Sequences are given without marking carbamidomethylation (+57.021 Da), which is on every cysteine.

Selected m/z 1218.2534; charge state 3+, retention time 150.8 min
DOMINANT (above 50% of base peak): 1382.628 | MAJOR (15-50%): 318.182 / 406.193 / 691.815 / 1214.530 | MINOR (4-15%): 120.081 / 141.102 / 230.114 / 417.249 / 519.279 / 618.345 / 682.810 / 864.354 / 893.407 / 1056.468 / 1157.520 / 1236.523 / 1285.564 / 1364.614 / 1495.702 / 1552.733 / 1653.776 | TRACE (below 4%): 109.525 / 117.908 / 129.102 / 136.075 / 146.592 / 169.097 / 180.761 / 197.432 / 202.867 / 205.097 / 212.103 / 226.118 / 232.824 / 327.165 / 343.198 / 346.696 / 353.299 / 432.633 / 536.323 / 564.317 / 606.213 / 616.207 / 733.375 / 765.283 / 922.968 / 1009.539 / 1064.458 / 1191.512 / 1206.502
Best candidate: GFIVFNNDDWTFSLTLQTGLPAGTYCDVISGDK as its M+1 isotope
Certainty: 85%
Intensity explained: 86%; Bonds covered: 17 of 32
Peak labels: 1382.628 is y13, 691.815 is y13(2+), 318.182 is b3, 1214.530 is y11, 406.193 is y4, 417.249 is b4, 1552.733 is y15, 1285.564 is y12, 1056.468 is y9, 120.081 is imm. F, 893.407 is y8, 519.279 is y5, 618.345 is y6, 682.810 is y13-18(2+), 230.114 is int. QT, 1653.776 is y16, 1364.614 is y13-18, 1157.520 is y10, 1495.702 is y14, 141.102 is int. PA-28, 733.375 is y7, 136.075 is imm. Y, 327.165 is int. PAGT, 226.118 is int. PAG, 169.097 is int. PA, 212.103 is int. QT-18, 1191.512 is b10-17, 564.317 is b5, 343.198 is int. TLQ, 205.097 is b2, 129.102 is y1-18, 536.323 is a5

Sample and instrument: Organism of origin: Homo sapiens. Conditions of this sample: material: stimulated saliva; extract: LysC and trypsin digest; method: nano-LC C18 reversed phase, Q Exactive HF, top12 DDA HCD. Digestion was done with trypsin. Method used for fragmentation: HCD.